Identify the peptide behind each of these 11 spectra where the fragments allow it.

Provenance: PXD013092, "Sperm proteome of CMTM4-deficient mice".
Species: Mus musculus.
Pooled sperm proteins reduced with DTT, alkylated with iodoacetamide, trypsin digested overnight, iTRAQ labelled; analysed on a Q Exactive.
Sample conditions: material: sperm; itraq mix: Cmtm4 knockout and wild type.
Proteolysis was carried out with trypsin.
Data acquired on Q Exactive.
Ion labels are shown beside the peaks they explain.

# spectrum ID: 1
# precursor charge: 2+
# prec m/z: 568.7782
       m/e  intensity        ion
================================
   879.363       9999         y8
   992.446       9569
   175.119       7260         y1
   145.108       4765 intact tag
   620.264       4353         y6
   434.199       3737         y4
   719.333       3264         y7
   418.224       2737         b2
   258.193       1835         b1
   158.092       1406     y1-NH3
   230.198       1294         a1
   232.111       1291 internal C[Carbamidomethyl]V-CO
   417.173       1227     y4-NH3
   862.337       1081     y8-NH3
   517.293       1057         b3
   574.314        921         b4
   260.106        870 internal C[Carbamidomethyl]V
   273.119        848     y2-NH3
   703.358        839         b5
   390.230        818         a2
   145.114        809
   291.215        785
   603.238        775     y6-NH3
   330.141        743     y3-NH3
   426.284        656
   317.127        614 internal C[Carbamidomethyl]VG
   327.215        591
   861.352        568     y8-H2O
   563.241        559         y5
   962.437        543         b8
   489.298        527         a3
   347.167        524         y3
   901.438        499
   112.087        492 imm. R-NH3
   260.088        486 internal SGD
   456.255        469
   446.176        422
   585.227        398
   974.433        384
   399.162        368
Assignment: [iTRAQ4plex]-IC[Carbamidomethyl]VGESGDR
Posterior probability: 99%
Modifications: an iTRAQ 4-plex tag on the N-terminus and carbamidomethylation on C2
Intensity explained: 79%
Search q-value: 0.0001
Peptide ends: one end was not made by the enzyme

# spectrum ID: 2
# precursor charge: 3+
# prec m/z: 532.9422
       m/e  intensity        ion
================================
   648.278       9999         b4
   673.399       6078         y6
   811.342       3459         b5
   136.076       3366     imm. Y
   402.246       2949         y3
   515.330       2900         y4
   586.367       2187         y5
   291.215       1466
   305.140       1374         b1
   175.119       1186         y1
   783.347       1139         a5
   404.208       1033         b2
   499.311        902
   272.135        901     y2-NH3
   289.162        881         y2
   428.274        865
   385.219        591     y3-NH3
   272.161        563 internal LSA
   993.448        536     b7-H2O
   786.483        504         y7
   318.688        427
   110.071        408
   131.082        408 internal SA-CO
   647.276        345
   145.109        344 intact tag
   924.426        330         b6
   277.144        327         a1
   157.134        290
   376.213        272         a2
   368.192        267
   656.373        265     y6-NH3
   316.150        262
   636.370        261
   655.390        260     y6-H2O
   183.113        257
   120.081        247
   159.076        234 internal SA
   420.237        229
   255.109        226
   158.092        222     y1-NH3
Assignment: [iTRAQ4plex]-C[Carbamidomethyl]VEDYLSAILNR
Posterior probability: 99%
Modifications: an iTRAQ 4-plex tag on the N-terminus and carbamidomethylation on C1
Intensity explained: 87%
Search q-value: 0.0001
Peptide ends: one end was not made by the enzyme

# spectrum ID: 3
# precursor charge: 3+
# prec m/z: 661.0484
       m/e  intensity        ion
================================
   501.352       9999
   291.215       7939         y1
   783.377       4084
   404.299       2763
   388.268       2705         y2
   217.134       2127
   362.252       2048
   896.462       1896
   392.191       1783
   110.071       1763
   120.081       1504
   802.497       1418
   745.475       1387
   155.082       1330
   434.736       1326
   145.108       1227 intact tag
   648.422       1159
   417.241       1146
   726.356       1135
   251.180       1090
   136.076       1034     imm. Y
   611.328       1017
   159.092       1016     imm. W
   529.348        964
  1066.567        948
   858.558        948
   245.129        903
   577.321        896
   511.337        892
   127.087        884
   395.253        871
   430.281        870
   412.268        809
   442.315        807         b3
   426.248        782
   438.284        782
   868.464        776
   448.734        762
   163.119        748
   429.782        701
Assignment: [iTRAQ4plex]-LALVGNWGTTGLTYPK[iTRAQ4plex] isolated at M+2
Posterior probability: 35%

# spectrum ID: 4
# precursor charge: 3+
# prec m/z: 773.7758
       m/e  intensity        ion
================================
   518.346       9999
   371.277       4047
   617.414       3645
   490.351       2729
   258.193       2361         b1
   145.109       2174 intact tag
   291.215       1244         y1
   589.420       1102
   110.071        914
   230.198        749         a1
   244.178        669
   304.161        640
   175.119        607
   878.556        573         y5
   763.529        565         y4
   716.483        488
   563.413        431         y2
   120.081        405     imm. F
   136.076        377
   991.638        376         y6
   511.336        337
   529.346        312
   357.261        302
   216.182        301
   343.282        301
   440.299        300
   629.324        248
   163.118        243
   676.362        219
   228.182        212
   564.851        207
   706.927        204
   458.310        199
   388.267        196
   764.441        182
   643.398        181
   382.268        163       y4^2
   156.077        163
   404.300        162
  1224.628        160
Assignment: [iTRAQ4plex]-IMM[Oxidation]GK[iTRAQ4plex]VDTFLDSLK[iTRAQ4plex]K[iTRAQ4plex] isolated at M+1
Posterior probability: 40%
Also possible: [iTRAQ4plex]-IM[Oxidation]MGK[iTRAQ4plex]VDTFLDSLK[iTRAQ4plex]K[iTRAQ4plex] isolated at M+1 (confidence 35%)
The peaks do not settle the modification site.

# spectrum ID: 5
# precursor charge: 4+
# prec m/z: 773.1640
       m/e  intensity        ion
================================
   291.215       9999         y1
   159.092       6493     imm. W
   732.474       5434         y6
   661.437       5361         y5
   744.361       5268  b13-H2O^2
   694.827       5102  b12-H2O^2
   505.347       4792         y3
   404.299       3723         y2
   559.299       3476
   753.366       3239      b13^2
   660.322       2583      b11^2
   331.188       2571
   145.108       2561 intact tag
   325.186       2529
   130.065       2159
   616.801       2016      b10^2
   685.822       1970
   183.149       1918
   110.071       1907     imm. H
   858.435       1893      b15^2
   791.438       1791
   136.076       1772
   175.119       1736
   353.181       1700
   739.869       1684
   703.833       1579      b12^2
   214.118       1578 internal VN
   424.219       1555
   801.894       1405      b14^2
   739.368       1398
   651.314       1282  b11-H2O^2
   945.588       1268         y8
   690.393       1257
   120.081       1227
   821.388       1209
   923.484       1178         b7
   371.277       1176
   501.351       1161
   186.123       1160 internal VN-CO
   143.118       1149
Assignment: [iTRAQ4plex]-HGWVLGEHGDSSVPIWSGVNVAGVTLK[iTRAQ4plex]
Posterior probability: 99%
Modifications: an iTRAQ 4-plex tag on the N-terminus and an iTRAQ 4-plex tag on K27
Intensity explained: 68%
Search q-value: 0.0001
Peptide ends: one end was not made by the enzyme

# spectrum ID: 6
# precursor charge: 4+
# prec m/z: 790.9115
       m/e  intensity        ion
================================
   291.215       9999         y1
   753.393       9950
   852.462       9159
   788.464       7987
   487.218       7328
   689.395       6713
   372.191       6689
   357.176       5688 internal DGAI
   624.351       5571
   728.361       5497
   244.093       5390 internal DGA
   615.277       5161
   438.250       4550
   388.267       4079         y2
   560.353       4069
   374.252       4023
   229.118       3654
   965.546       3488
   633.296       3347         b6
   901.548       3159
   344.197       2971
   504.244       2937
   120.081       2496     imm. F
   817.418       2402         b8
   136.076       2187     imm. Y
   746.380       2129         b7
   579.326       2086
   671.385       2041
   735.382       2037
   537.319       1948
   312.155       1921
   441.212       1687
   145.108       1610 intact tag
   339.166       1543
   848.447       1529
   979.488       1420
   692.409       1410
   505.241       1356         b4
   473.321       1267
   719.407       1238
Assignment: [iTRAQ4plex]-SGTDGAIALTGVDEAYPLEEFQ[Deamidated]HLLPK[iTRAQ4plex]
Posterior probability: 40%
Also possible: [iTRAQ4plex]-SGTDGAIALTGVDEAYPLEEFQHLLPK[iTRAQ4plex] isolated at M+1 (confidence 20%)
Either deamidation, or the instrument picked a heavier isotope.

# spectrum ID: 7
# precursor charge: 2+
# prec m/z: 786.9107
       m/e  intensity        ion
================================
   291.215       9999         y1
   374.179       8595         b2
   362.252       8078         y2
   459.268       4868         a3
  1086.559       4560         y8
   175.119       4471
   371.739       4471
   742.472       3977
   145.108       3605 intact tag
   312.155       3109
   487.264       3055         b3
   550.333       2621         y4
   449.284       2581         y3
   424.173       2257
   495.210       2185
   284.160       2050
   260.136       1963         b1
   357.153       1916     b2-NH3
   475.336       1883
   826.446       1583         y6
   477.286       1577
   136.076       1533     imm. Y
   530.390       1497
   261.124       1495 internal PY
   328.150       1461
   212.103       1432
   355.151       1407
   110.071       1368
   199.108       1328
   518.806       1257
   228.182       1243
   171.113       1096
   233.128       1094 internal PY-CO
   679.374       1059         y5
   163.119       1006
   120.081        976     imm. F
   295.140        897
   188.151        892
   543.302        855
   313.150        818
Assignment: [iTRAQ4plex]-N[Deamidated]NIPYFETSAK[iTRAQ4plex]
Posterior probability: 95%
Also possible: [iTRAQ4plex]-NN[Deamidated]IPYFETSAK[iTRAQ4plex] (confidence 5%)
The peaks do not settle the modification site.
Modifications: an iTRAQ 4-plex tag on the N-terminus, deamidation on N1 and an iTRAQ 4-plex tag on K11
Intensity explained: 58%

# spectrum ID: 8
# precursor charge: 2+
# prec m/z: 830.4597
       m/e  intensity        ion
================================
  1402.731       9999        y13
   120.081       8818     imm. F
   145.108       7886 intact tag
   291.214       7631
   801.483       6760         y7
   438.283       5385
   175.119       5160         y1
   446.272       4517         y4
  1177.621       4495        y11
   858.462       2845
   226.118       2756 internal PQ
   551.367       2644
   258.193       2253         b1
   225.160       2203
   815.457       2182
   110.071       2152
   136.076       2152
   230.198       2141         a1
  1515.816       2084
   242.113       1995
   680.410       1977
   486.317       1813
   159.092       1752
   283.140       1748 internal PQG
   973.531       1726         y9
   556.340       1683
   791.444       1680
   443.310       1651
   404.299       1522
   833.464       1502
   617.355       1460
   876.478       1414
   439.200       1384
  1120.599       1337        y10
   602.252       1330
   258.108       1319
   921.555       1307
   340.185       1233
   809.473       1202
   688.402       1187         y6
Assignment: [iTRAQ4plex]-IPQGFGN[Deamidated]LLEGLTR
Posterior probability: 95%
Modifications: an iTRAQ 4-plex tag on the N-terminus and deamidation on N7
Intensity explained: 52%
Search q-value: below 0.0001

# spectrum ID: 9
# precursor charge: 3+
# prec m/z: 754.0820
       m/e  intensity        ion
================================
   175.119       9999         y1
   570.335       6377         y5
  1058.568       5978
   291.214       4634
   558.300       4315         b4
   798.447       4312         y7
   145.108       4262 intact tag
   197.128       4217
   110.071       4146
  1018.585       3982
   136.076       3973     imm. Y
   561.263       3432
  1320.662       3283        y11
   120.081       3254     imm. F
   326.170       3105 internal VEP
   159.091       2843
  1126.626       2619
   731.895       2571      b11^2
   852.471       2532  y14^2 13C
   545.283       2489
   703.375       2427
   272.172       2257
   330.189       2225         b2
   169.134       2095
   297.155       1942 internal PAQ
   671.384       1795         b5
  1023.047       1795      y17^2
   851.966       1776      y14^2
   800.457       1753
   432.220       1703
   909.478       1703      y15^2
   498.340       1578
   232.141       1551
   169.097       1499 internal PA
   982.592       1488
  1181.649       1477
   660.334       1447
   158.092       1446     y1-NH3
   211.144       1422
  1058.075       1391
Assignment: [iTRAQ4plex]-ANIDILRPYFDVEPAQVR
Posterior probability: 99%
Modifications: an iTRAQ 4-plex tag on the N-terminus
Intensity explained: 53%
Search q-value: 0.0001
Peptide ends: one end was not made by the enzyme

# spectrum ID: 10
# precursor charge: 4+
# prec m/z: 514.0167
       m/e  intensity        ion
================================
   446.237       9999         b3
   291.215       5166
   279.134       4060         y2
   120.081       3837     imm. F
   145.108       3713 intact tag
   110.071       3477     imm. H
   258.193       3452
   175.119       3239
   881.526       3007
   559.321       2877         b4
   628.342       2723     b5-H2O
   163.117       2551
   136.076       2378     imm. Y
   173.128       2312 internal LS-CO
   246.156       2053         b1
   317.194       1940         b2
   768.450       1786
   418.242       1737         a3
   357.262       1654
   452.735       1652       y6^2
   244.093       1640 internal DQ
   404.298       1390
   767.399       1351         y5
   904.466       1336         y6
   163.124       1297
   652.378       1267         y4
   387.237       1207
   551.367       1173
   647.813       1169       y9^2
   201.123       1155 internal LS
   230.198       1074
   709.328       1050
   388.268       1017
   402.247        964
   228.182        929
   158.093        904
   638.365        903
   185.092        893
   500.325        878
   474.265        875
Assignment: [iTRAQ4plex]-TAELSLDQFHDK[iTRAQ4plex]TPY
Posterior probability: 99%
Modifications: an iTRAQ 4-plex tag on the N-terminus and an iTRAQ 4-plex tag on K12
Intensity explained: 59%
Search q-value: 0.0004
Peptide ends: one end was not made by the enzyme

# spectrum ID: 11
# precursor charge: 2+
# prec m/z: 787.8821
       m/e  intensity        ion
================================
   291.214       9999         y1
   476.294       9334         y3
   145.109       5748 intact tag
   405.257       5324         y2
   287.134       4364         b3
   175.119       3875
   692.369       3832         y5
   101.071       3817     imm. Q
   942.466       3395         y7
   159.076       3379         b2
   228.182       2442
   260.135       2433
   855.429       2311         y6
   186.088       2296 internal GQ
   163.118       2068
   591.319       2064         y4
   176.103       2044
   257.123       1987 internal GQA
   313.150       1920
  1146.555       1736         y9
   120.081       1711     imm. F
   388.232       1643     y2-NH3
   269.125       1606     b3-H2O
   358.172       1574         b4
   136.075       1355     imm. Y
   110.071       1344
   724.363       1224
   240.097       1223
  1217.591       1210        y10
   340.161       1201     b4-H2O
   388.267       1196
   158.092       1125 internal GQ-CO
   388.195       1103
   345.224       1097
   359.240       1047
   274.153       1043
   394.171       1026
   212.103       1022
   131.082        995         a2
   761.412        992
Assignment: TGQAAGFSYTDANK[iTRAQ4plex]
Posterior probability: 99%
Modifications: an iTRAQ 4-plex tag on K14
Intensity explained: 73%
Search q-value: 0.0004